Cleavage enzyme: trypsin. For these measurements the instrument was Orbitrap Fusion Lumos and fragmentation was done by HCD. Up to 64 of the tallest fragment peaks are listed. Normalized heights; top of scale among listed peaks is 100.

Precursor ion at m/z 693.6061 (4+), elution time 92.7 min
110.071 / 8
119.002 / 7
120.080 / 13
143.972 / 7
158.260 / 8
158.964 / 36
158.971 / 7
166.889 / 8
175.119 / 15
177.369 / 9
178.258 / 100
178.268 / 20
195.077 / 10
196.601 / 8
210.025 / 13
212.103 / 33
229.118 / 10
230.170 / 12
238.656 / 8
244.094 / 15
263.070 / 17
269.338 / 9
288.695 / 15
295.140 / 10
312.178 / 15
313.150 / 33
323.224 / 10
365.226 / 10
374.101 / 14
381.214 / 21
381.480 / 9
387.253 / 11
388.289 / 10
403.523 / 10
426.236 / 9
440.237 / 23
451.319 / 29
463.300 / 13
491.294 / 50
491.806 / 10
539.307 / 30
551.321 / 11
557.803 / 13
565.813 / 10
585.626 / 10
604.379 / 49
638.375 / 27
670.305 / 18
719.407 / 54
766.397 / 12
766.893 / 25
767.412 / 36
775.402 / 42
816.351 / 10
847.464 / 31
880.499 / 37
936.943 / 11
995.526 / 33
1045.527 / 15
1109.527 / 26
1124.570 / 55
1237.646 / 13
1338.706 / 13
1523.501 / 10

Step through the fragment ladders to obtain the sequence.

With a charge of 4+, the precursor at m/z 693.6061 amounts to 2770.395 Da as a neutral molecule.

y series, C-terminal residue first, counted from water plus a proton (19.018):
y1 175.119: +156.101 = R
y2 312.178: +137.059 = H
y3 440.237: +128.059 = Q
y4 539.307: +99.070 = V
y5 638.375: +99.068 = V
y6 767.412: +129.037 = E
y7 880.499: +113.087 = L/I
y8 995.526: +115.027 = D
y9 1124.570: +129.044 = E
y10 1237.646: +113.076 = L/I
y11 1338.706: +101.060 = T
Gap between the last y ion and the whole peptide (MH+): 1432.70 = an open gap

b ions in order from the N-terminus, measured from a proton (1.007):
b1 491.294: +490.287 = W with the terminal +304.21
b2 604.379: +113.085 = L/I
b3 719.407: +115.028 = D
b4 847.464: +128.057 = Q
b6 1109.527: +262.063 = maybe D + M(+15.99), or M + M; order not shown

Between the cleavages of b 1109.527 and y 1338.706, by the precursor mass: 324.18 = an open gap

Combined: [TMTpro]-WLDQ[gap 262.063][gap 324.18]TLEDLEVVQHR. These steps give only the mass of each gap. Mass does not tell L from I, so L stands for either.

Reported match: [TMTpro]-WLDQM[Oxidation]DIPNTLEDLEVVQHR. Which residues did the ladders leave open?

262.063 = M[Oxidation]D (calculated 262.062)
324.18 = IPN (calculated 324.180)
Total: 2770.392 Da calculated, 2770.395 Da from the precursor.

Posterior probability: 0.99
Peak identities:
110.071,Imm-H
175.119,y1
212.103,PN internal
229.118,LD internal
244.094,DQ internal
263.070,M[Oxidation]D internal
295.140,PNT-H2O internal
312.178,y2
313.150,PNT internal
426.236,IPNT internal
440.237,y3
463.300,a1
491.294,b1
539.307,y4
604.379,b2
638.375,y5
670.305,PNTLED internal
719.407,b3
766.397,y13-H2O²⁺
766.893,y13-NH3²⁺
767.412,y6
775.402,y13²⁺
847.464,b4
880.499,y7
995.526,y8
1045.527,b6-CH4SO
1109.527,b6
1124.570,y9
1237.646,y10
1338.706,y11